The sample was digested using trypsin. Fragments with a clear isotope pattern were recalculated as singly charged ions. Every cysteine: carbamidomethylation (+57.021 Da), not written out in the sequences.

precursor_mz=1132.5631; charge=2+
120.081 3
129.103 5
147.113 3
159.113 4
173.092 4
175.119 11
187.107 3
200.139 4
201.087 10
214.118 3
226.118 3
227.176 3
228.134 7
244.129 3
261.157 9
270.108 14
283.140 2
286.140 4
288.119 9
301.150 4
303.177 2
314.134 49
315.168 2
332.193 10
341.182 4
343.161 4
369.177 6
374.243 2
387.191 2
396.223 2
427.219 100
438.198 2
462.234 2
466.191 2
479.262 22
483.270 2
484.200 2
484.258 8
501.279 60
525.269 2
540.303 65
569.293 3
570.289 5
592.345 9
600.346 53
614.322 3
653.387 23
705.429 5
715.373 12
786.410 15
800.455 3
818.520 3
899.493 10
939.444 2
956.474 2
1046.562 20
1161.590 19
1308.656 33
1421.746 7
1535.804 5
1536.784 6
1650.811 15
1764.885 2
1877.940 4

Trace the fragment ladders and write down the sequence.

The precursor ion at m/z 1132.5631 carries charge 2+, so its neutral mass is 2263.112 Da.

y series from the C-terminal end, starting value H2O + H+ (19.018):
y1 175.119: +156.101 = R
y2 303.177: +128.058 = Q
y4 501.279: +198.102 = maybe P + T; order not shown
y5 600.346: +99.067 = V
y6 715.373: +115.027 = D
y7 786.410: +71.037 = A
y8 899.493: +113.083 = L/I
y9 1046.562: +147.069 = F
y10 1161.590: +115.028 = D
y11 1308.656: +147.066 = F
y12 1421.746: +113.090 = L/I
y14 1650.811: +229.065 = maybe D + N; order not shown
y16 1877.940: +227.129 = maybe A + R, or L/I + N, or Q + V; order not shown
Step from the last y ion to MH+: 386.18 = unidentified residues

Series: b; read from: N-terminus; start: a proton (1.007):
b2 201.087: +200.080 = maybe A + E; order not shown
b3 288.119: +87.032 = S
b4 387.191: +99.072 = V
b 956.474: +569.283 = unidentified residues

Reading, N- to C-terminus: <200.080>SV<227.129><229.065>LFDFLADV<198.102>QR (unresolved stretches are given as masses). Any L could be I.

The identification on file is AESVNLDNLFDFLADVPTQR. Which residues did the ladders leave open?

200.080 Da is AE, whose residues add up to 200.080.
227.129 Da is NL, whose residues add up to 227.127.
229.065 Da is DN, whose residues add up to 229.070.
198.102 Da is PT, whose residues add up to 198.100.
Total: 2263.112 Da calculated, 2263.112 Da from the precursor.

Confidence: 99%
Identified fragments: {"y1+": 175.119, "y2+": 303.177, "y4+": 501.279, "y5+": 600.346, "y6+": 715.373, "y7+": 786.410, "y8+": 899.493, "y9+": 1046.562, "y10+": 1161.590, "y11+": 1308.656, "y12+": 1421.746, "y14+": 1650.811, "y16+": 1877.940, "b2+": 201.087, "b3+": 288.119, "b4+": 387.191, "b9+": 956.474, "y4-H2O+": 483.270, "b3-H2O+": 270.108, "b4-H2O+": 369.177, "b5-NH3+": 484.200, "b9-NH3+": 939.444, "a2+": 173.092, "int. SV-CO": 159.113, "int. SV": 187.107, "int. NL-CO": 200.139, "int. VN": 214.118, "int. NL": 228.134, "int. SVN-H2O": 283.140, "int. ADV": 286.140, "int. SVN": 301.150, "int. NLD": 343.161, "immonium F": 120.081}